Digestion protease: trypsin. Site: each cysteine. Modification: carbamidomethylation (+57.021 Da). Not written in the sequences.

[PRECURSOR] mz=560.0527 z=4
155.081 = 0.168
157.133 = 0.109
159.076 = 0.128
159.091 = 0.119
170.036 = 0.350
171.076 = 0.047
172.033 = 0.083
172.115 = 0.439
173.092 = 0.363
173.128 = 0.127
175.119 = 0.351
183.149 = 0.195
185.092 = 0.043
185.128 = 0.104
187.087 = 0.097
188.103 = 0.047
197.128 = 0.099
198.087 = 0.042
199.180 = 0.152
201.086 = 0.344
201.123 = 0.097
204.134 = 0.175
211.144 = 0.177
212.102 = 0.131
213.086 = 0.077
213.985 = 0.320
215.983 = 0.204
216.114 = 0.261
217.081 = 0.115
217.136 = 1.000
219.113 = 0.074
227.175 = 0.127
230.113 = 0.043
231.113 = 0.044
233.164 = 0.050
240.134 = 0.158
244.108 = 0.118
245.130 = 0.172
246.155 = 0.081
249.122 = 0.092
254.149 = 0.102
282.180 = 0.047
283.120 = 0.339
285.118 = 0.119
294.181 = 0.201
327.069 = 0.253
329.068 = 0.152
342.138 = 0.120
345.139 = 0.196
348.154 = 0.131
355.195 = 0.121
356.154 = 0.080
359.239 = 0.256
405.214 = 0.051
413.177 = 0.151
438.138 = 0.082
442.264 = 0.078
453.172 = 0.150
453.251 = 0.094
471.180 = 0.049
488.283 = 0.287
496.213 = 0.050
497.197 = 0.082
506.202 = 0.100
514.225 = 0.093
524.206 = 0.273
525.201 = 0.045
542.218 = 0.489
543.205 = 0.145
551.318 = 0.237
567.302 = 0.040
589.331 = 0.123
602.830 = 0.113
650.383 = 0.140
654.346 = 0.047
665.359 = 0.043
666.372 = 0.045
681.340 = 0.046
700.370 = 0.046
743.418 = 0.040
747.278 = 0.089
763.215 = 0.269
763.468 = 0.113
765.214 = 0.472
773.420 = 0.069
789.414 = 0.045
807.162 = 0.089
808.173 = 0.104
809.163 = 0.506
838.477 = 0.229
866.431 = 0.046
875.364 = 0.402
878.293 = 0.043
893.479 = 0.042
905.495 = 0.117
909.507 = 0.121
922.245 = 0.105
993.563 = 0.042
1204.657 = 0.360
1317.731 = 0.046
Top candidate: MIAEFAEKLPNTELVKEFK
Match probability: 90%
PTMs: none
Calculated mass: 2236.1813 Da
Precursor error: +0.2 ppm
Matched intensity: 18%
Cleavages seen: 8 of 18
Observed mass: 2236.182 Da
Fragment ions:
217.136,a2
245.130,b2
294.181,y2
405.214,y3-H2O
488.283,y8-H2O^2
551.318,y4
602.830,y10^2
650.383,y5
763.468,y6
993.563,y8
1204.657,y10
1317.731,y11